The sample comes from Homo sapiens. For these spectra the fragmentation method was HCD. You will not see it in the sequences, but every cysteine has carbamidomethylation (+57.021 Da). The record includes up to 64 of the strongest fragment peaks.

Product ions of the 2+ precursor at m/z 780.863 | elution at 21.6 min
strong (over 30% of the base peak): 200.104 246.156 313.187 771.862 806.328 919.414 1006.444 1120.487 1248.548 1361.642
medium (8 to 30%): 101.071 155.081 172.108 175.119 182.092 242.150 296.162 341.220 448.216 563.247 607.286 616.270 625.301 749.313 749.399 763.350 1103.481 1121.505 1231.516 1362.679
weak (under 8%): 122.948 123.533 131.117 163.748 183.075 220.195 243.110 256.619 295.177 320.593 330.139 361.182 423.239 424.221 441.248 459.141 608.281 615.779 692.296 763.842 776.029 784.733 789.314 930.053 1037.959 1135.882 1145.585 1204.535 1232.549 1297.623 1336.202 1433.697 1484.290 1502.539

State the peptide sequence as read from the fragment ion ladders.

In neutral form, the 2+ precursor at m/z 780.863 has a mass of 1559.711 Da.

y-ion series, C-terminus onward, starting at 19.018 (water plus a proton):
y1 175.119: +156.101 = R
y2 246.156: +71.037 = A
y3 361.182: +115.026 = D
y4 448.216: +87.034 = S
y5 563.247: +115.031 = D
y6 692.296: +129.049 = E
y7 749.313: +57.017 = G
y8 806.328: +57.015 = G
y9 919.414: +113.086 = L/I
y10 1006.444: +87.030 = S
y11 1120.487: +114.043 = N
y12 1248.548: +128.061 = Q
y13 1361.642: +113.094 = L/I
From the final y ion to the whole peptide (MH+): 199.08 = a gap consistent with A + Q

From the N-terminus, the b series, with one proton (1.007) as its origin:
b2 200.104: +199.097 = a gap consistent with A + Q
b3 313.187: +113.083 = L/I
b4 441.248: +128.061 = Q

Result: {199.097}LQNSLGGEDSDAR, incomplete where a mass is shown. I and L are not distinguished.

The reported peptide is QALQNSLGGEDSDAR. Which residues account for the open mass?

199.097: QA, 199.096 by calculation
Whole peptide: calculated 1559.718 Da, measured 1559.711.

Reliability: 0.99
Peak labels:
a1: 101.07
a2: 172.11
y1: 175.12
b2-H2O: 182.09
b2-NH3: 183.08
b2: 200.10
internal LQ: 242.15
internal QN: 243.11
y2: 246.16
b3-H2O: 295.18
b3-NH3: 296.16
b3: 313.19
internal QNS: 330.14
y3: 361.18
b4-H2O: 423.24
b4-NH3: 424.22
b4: 441.25
y4: 448.22
y5: 563.25
y12-H2O²⁺: 615.78
y12-NH3²⁺: 616.27
b6-NH3: 625.30
y6: 692.30
y7: 749.31
precursor-H2O²⁺: 771.86
y8-NH3: 789.31
y8: 806.33
y9: 919.41
y10: 1006.44
y11: 1120.49
y12-NH3: 1231.52
y12: 1248.55
y13: 1361.64